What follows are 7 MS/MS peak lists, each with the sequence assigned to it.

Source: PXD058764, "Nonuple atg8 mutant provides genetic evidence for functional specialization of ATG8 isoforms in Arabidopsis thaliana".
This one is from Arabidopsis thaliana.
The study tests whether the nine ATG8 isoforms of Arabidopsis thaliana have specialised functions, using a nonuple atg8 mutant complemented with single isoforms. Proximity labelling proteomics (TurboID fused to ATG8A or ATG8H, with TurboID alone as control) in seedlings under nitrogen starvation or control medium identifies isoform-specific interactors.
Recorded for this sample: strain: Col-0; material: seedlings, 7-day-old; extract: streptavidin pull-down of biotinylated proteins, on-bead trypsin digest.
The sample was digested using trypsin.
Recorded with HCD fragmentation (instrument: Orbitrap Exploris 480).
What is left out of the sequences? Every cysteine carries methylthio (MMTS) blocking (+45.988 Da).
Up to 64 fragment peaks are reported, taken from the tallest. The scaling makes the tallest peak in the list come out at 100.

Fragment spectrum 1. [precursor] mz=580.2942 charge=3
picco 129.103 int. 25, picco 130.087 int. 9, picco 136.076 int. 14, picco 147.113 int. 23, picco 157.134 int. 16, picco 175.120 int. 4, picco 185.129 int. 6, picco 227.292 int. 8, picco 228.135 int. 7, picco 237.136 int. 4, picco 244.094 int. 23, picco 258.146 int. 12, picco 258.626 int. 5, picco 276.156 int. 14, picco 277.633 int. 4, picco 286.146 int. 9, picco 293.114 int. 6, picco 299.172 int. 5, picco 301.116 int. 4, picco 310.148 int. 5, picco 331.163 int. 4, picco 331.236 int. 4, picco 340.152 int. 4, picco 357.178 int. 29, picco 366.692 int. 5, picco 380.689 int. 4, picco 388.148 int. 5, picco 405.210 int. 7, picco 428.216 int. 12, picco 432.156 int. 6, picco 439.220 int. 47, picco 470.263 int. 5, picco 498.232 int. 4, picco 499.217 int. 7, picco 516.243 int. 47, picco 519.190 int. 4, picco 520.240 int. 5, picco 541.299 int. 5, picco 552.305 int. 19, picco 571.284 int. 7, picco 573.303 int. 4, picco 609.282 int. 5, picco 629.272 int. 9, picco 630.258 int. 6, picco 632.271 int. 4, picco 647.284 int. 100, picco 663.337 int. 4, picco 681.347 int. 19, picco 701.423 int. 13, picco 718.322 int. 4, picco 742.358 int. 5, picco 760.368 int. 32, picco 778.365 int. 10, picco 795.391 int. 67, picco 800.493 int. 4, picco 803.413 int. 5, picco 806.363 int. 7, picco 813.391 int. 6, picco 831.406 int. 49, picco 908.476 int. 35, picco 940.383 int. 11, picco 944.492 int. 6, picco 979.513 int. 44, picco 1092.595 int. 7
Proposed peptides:
1. ETERMIAICTELRK (0.90)
Assignments:
| m/z | ion |
|---|---|
| 147.113 | y1 +K |
| 795.391 | y6 |
| 908.476 | y7 +I |
| 979.513 | y8 +A |
| 1092.595 | y9 +I |
| 516.243 | b4 |
| 258.626 | b4²⁺ |
| 647.284 | b5 +M |
| 760.368 | b6 +I |
| 380.689 | b6²⁺ |
| 831.406 | b7 +A |
| 944.492 | b8 +I |
| 129.103 | y1-H2O |
| 130.087 | y1-NH3 |
| 778.365 | y6-NH3 |
| 498.232 | b4-H2O |
| 499.217 | b4-NH3 |
| 629.272 | b5-H2O |
| 630.258 | b5-NH3 |
| 742.358 | b6-H2O |
| 813.391 | b7-H2O |
| 803.413 | a7 |
| 157.134 | int(IA-CO) |
| 185.129 | int(IA) |

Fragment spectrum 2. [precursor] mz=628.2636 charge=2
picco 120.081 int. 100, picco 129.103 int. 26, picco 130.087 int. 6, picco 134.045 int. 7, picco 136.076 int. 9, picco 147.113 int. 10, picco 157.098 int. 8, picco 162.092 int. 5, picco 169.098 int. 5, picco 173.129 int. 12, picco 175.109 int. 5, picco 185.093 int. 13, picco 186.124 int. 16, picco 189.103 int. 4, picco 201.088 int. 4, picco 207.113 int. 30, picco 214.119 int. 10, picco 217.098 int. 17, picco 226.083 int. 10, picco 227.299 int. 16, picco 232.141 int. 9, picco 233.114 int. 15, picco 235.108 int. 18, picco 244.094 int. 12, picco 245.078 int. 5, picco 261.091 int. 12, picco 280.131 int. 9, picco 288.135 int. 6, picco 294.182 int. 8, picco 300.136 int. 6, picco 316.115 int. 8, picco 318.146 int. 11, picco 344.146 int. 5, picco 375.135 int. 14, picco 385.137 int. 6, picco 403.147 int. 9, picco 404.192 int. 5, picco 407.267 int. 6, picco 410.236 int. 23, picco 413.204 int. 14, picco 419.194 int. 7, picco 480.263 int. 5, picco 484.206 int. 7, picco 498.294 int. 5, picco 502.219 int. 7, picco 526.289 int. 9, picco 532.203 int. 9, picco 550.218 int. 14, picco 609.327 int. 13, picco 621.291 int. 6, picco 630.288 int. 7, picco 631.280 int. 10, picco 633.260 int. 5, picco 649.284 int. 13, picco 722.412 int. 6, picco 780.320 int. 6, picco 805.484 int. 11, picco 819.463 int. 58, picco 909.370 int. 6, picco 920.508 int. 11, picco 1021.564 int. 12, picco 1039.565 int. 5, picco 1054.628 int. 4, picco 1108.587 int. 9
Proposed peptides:
1. FSAEDVMENVD (0.99)
Assignments:
| m/z | ion |
|---|---|
| 134.045 | y1 +D |
| 233.114 | y2 +V |
| 235.108 | b2 +FS |
| 550.218 | b5 +AED |
| 649.284 | b6 +V |
| 780.320 | b7 +M |
| 909.370 | b8 +E |
| 217.098 | b2-H2O |
| 288.135 | b3-H2O |
| 532.203 | b5-H2O |
| 631.280 | b6-H2O |
| 207.113 | a2 |
| 621.291 | a6 |
| 316.115 | int(AED) |
| 344.146 | int(EDV) |
| 375.135 | int(MEN) |
| 403.147 | int(SAED) |
| 120.081 | Imm-F |

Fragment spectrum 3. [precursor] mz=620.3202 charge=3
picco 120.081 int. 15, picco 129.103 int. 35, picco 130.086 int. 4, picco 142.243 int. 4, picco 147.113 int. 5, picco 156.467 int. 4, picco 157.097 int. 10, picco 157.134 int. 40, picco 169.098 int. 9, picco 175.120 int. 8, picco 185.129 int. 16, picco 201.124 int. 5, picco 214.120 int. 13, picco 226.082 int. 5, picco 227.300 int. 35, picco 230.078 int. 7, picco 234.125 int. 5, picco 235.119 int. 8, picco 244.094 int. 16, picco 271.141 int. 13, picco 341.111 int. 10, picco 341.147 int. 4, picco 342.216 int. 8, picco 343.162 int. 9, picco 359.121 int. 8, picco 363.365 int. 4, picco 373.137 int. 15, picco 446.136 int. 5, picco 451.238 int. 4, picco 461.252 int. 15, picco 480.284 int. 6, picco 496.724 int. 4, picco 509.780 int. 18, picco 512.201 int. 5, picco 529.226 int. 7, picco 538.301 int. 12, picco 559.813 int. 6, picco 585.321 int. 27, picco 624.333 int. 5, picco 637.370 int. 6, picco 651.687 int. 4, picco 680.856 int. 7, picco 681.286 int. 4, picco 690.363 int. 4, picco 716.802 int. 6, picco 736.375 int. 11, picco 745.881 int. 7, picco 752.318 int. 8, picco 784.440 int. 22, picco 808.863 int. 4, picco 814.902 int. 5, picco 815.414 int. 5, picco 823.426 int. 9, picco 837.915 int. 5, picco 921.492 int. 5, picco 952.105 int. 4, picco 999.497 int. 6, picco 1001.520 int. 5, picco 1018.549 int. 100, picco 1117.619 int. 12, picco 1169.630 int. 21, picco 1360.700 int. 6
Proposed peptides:
1. GGVGVENEVPHFVYISR (0.99)
Assignments:
| m/z | ion |
|---|---|
| 175.120 | y1 +R |
| 538.301 | y4 +YIS |
| 637.370 | y5 +V |
| 784.440 | y6 +F |
| 921.492 | y7 +H |
| 461.252 | y7²⁺ |
| 1018.549 | y8 +P |
| 509.780 | y8²⁺ |
| 1117.619 | y9 +V |
| 1360.700 | y11 +NE |
| 680.856 | y11²⁺ |
| 823.426 | y14²⁺ +GVE |
| 214.120 | b3 +GGV |
| 271.141 | b4 +G |
| 1001.520 | y8-NH3 |
| 736.375 | y12-H2O²⁺ |
| 814.902 | y14-NH3²⁺ |
| 129.103 | int(GV-CO) |
| 157.097 | int(GV) |
| 201.124 | int(IS) |
| 226.082 | int(EN-H2O) |
| 235.119 | int(PH) |
| 244.094 | int(EN) |
| 343.162 | int(VEN) |
| 373.137 | int(ENE) |
| 120.081 | Imm-F |

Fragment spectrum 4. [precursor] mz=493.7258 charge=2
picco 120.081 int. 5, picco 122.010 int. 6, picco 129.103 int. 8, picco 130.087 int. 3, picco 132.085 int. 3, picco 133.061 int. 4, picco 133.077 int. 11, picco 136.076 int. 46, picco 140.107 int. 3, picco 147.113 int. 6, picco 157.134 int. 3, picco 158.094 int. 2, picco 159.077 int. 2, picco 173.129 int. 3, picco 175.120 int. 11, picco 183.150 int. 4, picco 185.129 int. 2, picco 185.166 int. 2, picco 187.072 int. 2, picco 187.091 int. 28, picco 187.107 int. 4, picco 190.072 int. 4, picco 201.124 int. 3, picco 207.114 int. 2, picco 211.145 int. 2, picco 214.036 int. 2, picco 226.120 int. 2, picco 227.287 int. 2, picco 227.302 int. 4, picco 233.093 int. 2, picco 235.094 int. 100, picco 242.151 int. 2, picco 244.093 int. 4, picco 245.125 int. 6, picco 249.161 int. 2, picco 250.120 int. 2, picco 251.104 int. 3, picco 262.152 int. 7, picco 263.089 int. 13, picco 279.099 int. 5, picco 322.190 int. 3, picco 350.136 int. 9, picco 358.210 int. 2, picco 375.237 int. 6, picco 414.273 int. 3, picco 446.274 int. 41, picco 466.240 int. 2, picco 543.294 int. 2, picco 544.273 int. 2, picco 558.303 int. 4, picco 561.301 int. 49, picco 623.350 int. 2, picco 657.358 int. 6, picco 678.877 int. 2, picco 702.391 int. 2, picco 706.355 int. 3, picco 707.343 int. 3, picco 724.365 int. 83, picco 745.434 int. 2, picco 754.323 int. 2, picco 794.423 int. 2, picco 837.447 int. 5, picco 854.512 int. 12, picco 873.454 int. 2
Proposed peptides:
1. CLYDAISR (0.99)
Assignments:
| m/z | ion |
|---|---|
| 175.120 | y1 +R |
| 262.152 | y2 +S |
| 375.237 | y3 +I |
| 446.274 | y4 +A |
| 561.301 | y5 +D |
| 724.365 | y6 +Y |
| 837.447 | y7 +L |
| 263.089 | b2 +CL |
| 158.094 | y1-NH3 |
| 245.125 | y2-NH3 |
| 358.210 | y3-NH3 |
| 543.294 | y5-H2O |
| 544.273 | y5-NH3 |
| 706.355 | y6-H2O |
| 707.343 | y6-NH3 |
| 122.010 | a1 |
| 235.094 | a2 |
| 157.134 | int(AI-CO) |
| 159.077 | int(DA-CO) |
| 173.129 | int(IS-CO) |
| 185.129 | int(AI) |
| 187.072 | int(DA) |
| 201.124 | int(IS) |
| 251.104 | int(YD-CO) |
| 279.099 | int(YD) |
| 350.136 | int(YDA) |
| 136.076 | Imm-Y |

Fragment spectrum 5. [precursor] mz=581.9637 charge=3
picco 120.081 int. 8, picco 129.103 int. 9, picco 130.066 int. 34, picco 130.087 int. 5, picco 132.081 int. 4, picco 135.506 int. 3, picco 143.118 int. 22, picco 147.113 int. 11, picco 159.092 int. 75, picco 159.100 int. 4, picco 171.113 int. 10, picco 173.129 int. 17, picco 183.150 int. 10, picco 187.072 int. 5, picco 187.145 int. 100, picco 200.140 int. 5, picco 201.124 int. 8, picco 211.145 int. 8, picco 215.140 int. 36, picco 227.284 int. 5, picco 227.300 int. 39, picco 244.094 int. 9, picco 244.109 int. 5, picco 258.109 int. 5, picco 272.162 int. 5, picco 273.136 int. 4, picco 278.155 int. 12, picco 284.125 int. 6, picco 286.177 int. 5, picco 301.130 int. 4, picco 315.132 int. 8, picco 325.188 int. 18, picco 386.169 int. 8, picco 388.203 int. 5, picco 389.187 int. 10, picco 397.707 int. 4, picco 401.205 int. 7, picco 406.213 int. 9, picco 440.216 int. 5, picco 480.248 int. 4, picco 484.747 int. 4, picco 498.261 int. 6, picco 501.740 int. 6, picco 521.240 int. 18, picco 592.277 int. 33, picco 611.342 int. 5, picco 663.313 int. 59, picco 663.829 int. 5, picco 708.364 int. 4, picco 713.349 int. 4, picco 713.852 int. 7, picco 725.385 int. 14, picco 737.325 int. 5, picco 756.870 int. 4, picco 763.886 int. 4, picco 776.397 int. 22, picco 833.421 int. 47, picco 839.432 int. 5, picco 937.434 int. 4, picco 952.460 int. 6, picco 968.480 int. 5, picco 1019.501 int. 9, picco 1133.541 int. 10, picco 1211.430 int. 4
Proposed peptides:
1. TLADPLNWGLAADQMK (0.99)
Assignments:
| m/z | ion |
|---|---|
| 147.113 | y1 +K |
| 278.155 | y2 +M |
| 406.213 | y3 +Q |
| 521.240 | y4 +D |
| 592.277 | y5 +A |
| 663.313 | y6 +A |
| 776.397 | y7 +L |
| 833.421 | y8 +G |
| 1019.501 | y9 +W |
| 1133.541 | y10 +N |
| 215.140 | b2 +TL |
| 286.177 | b3 +A |
| 401.205 | b4 +D |
| 498.261 | b5 +P |
| 611.342 | b6 +L |
| 725.385 | b7 +N |
| 968.480 | b9 +WG |
| 129.103 | y1-H2O |
| 130.087 | y1-NH3 |
| 388.203 | y3-H2O |
| 389.187 | y3-NH3 |
| 501.740 | y9-NH3²⁺ |
| 663.829 | y12-NH3²⁺ |
| 756.870 | y14-NH3²⁺ |
| 480.248 | b5-H2O |
| 708.364 | b7-NH3 |
| 187.145 | a2 |
| 143.118 | int(GL-CO) |
| 171.113 | int(GL) |
| 183.150 | int(PL-CO) |
| 187.072 | int(AD) |
| 211.145 | int(PL) |
| 244.094 | int(DQ) |
| 244.109 | int(WG) |
| 258.109 | int(AAD) |
| 273.136 | int(NW-CO) |
| 284.125 | int(ADP) |
| 301.130 | int(NW) |
| 315.132 | int(ADQ) |
| 325.188 | int(PLN) |
| 386.169 | int(AADQ) |
| 440.216 | int(DPLN) |
| 159.092 | Imm-W |

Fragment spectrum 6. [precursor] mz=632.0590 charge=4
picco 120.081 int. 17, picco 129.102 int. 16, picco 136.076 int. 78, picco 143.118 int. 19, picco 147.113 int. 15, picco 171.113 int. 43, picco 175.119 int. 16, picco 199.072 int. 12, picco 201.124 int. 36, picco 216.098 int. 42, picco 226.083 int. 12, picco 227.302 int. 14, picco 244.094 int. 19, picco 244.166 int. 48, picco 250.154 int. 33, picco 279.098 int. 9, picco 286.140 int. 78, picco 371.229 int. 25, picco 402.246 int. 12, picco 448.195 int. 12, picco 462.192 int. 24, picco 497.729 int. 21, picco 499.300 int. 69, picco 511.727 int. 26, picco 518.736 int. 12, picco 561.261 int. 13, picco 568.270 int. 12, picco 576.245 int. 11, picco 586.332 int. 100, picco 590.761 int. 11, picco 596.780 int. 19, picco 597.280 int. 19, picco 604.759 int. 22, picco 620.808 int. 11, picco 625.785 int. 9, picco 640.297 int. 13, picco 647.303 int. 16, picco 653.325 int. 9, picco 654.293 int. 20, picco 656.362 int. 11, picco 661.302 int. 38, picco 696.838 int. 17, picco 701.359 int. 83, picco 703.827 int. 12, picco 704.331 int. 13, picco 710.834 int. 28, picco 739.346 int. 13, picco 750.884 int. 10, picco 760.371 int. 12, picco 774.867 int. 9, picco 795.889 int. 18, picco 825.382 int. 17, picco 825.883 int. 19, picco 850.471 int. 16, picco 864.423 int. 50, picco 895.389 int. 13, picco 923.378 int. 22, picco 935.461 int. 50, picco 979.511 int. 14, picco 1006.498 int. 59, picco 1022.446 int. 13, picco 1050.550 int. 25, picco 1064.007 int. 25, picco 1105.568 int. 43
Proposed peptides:
1. LGDIGGDQYHQHVVAAYDSPQVR (0.99)
Assignments:
| m/z | ion |
|---|---|
| 175.119 | y1 +R |
| 402.246 | y3 +QV |
| 499.300 | y4 +P |
| 250.154 | y4²⁺ |
| 586.332 | y5 +S |
| 701.359 | y6 +D |
| 864.423 | y7 +Y |
| 935.461 | y8 +A |
| 1006.498 | y9 +A |
| 1105.568 | y10 +V |
| 1064.007 | y19²⁺ |
| 171.113 | b2 +LG |
| 286.140 | b3 +D |
| 661.302 | b12²⁺ |
| 710.834 | b13²⁺ +V |
| 760.371 | b14²⁺ +V |
| 795.889 | b15²⁺ +A |
| 647.303 | b18³⁺ +AYD |
| 143.118 | a2 |
| 216.098 | int(DQ-CO) |
| 244.094 | int(DQ) |
| 279.098 | int(YD) |
| 136.076 | Imm-Y |

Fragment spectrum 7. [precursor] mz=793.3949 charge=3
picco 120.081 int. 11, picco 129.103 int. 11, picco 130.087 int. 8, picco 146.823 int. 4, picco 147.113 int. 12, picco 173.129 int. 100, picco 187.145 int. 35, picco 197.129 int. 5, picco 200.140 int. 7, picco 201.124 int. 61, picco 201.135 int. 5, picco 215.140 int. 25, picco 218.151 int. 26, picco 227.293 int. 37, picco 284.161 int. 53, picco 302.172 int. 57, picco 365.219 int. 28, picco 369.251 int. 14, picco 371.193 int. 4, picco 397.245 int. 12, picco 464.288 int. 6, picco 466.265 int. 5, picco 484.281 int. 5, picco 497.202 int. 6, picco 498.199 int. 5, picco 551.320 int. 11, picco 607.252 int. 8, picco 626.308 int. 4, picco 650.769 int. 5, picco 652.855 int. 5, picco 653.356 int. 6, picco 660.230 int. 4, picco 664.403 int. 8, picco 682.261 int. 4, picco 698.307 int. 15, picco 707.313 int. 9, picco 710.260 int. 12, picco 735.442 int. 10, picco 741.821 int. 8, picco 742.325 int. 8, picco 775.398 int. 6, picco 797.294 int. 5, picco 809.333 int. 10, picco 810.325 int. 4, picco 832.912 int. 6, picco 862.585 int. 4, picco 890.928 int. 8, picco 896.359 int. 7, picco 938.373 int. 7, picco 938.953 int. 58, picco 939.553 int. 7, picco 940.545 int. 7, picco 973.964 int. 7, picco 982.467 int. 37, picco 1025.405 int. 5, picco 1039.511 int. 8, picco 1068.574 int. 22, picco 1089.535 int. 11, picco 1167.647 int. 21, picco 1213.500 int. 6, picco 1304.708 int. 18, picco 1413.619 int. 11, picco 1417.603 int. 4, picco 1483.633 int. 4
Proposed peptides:
1. SLTLSPDDNMHVEGFALSVFAK (0.99)
Assignments:
| m/z | ion |
|---|---|
| 147.113 | y1 +K |
| 218.151 | y2 +A |
| 365.219 | y3 +F |
| 464.288 | y4 +V |
| 551.320 | y5 +S |
| 664.403 | y6 +L |
| 735.442 | y7 +A |
| 1068.574 | y10 +EGF |
| 1167.647 | y11 +V |
| 1304.708 | y12 +H |
| 652.855 | y12²⁺ |
| 775.398 | y14²⁺ +NM |
| 832.912 | y15²⁺ +D |
| 938.953 | y17²⁺ +PD |
| 982.467 | y18²⁺ +S |
| 1089.535 | y20²⁺ +TL |
| 201.124 | b2 +SL |
| 302.172 | b3 +T |
| 129.103 | y1-H2O |
| 130.087 | y1-NH3 |
| 200.140 | y2-H2O |
| 284.161 | b3-H2O |
| 397.245 | b4-H2O |
| 484.281 | b5-H2O |
| 173.129 | a2 |
| 187.145 | int(LT-CO) |
| 197.129 | int(LT-H2O) |
| 215.140 | int(LT) |
| 710.260 | int(PDDNMH) |
| 120.081 | Imm-F |
| 653.356 | y12²⁺ iso1 |